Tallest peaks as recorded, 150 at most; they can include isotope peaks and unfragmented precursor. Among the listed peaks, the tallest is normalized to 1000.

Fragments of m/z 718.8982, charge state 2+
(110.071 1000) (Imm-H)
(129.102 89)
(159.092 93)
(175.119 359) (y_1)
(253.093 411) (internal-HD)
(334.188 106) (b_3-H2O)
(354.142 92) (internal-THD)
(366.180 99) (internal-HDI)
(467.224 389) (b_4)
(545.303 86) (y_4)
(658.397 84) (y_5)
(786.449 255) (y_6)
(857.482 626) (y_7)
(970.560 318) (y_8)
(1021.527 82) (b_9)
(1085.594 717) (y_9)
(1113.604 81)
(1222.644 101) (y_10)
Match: LTHDIAQLEQLR
Est. probability: 0.75
Lower-ranked matches: ITHDIAQLEQLR 0.25
Observed mass: 1435.782 Da

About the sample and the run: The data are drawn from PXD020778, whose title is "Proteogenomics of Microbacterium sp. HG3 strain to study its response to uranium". Taxonomy: Microbacterium sp. Experimental condition: strain: HG3. Proteolytic enzyme: trypsin. Instrument for these spectra: Q Exactive HF.